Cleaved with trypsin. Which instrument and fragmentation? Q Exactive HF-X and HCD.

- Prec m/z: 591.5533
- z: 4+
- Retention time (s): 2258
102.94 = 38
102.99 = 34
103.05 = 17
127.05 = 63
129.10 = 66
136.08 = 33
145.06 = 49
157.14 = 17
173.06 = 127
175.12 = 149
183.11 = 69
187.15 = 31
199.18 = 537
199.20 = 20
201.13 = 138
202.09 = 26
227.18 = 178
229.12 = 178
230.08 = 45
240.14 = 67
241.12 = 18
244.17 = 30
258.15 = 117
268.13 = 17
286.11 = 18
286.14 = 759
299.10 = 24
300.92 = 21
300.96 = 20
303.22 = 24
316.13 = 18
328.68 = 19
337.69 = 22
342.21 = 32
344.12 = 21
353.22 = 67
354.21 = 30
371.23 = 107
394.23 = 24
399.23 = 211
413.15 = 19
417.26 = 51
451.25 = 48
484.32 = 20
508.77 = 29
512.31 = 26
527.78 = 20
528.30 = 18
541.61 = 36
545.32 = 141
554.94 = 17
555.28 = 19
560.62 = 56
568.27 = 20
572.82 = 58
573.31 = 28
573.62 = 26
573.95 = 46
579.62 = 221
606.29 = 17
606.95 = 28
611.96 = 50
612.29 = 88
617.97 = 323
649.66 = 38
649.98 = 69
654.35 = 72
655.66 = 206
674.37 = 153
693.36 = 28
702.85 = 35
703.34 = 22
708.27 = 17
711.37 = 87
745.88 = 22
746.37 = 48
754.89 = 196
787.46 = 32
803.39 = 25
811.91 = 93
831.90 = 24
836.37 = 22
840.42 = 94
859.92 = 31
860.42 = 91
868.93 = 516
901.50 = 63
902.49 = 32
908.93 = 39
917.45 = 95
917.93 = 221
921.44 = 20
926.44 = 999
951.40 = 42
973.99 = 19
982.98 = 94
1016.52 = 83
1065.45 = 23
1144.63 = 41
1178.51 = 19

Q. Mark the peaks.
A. 175.12: y1 +R; 303.22: y2 +K; 417.26: y3 +N; 545.32: y4 +Q; 674.37: y5 +E; 337.69: y5++; 787.46: y6 +L; 394.23: y6++; 901.50: y7 +N; 451.25: y7++; 1016.52: y8 +D; 508.77: y8++; 1144.63: y9 +K; 572.82: y9++; 654.35: y10++ +Y; 711.37: y11++ +N; 754.89: y12++ +S; 811.91: y13++ +N; 541.61: y13+++; 840.42: y14++ +G; 560.62: y14+++; 868.93: y15++ +G; 579.62: y15+++; 926.44: y16++ +D; 617.97: y16+++; 982.98: y17++ +I; 655.66: y17+++; 693.36: y18+++ +I; 173.06: b2 +GD; 286.14: b3 +I; 399.23: b4 +I; 512.31: b5 +I; 528.30: y4-NH3; 328.68: y5-H2O++; 745.88: y12-H2O++; 746.37: y12-NH3++; 803.39: y13-NH3++; 831.90: y14-NH3++; 859.92: y15-H2O++; 860.42: y15-NH3++; 917.45: y16-H2O++; 917.93: y16-NH3++; 973.99: y17-H2O++; 268.13: b3-H2O; 145.06: a2; 258.15: a3; 371.23: a4; 484.32: a5; 199.18: int(II-CO); 201.13: int(DI-CO); 202.09: int(NS); 227.18: int(II); 229.12: int(DI); 230.08: int(DN); 316.13: int(NSN); 342.21: int(DII); 344.12: int(DGGN); 136.08: Imm-Y

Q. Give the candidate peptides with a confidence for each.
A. GDIIIDGGNSNYKDNLEQNKR [99%]